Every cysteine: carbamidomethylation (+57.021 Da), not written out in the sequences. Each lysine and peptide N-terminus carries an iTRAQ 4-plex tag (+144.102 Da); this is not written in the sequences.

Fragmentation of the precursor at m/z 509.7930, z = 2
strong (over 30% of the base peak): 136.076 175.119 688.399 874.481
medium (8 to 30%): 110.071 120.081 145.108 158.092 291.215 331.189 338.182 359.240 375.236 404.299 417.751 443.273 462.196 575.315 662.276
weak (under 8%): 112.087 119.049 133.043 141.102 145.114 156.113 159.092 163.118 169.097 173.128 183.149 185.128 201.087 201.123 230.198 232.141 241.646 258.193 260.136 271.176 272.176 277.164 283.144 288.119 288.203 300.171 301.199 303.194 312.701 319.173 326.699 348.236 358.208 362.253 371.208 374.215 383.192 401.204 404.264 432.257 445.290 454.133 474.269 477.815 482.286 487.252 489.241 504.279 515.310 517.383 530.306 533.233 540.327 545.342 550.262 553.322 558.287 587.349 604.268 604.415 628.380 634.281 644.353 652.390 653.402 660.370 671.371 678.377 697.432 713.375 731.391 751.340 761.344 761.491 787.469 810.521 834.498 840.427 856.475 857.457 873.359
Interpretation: WLAESIR
Estimated probability: 99%
Theoretical neutral mass: 1017.5729 Da
Precursor mass error: -1.4 ppm
Bond coverage: 6 of 6
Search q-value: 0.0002
Neutral mass: 1017.571 Da
Residues whose order the peaks leave open: none
Annotated peaks: 112.087 (Imm-R-NH3) | 145.108 (whole tag) | 158.092 (y1-NH3) | 159.092 (Imm-W) | 175.119 (y1) | 271.176 (y2-NH3) | 288.119 (internal AES) | 288.203 (y2) | 303.194 (a1) | 331.189 (b1) | 358.208 (y3-NH3) | 375.236 (y3) | 401.204 (internal LAES) | 487.252 (y4-NH3) | 504.279 (y4) | 515.310 (b3) | 558.287 (y5-NH3) | 575.315 (y5) | 644.353 (b4) | 671.371 (y6-NH3) | 688.399 (y6) | 713.375 (b5-H2O) | 731.391 (b5)

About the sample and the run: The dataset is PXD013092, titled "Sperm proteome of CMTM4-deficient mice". Biological source: Mus musculus. Experimental condition: material: sperm; itraq mix: Cmtm4 knockout and wild type. The proteins had been digested by trypsin. For these measurements the instrument was Q Exactive.